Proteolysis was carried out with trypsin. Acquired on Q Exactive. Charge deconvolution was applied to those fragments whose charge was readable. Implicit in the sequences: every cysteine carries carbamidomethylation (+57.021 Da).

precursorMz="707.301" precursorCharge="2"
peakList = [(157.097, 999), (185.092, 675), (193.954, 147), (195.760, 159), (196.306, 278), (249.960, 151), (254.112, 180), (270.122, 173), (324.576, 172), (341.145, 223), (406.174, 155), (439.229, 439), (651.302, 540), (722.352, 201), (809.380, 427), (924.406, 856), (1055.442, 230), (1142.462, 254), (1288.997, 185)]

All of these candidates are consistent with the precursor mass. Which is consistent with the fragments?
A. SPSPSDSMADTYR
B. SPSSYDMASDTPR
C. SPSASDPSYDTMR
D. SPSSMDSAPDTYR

Answer: D, SPSSMDSAPDTYR. The b and y ions that match come to 3 for A, 3 for B, 2 for C and 8 for D.

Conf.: almost certain, 99%
Peaks accounted for: a(2) (157.097), y(8) (924.406), b(2) (185.092), y(5) (651.302), y(3) (439.229), y(7) (809.380), y(10) (1142.462), y(9) (1055.442), b(4)-H2O (341.145), y(6) (722.352), b(3)-H2O (254.112)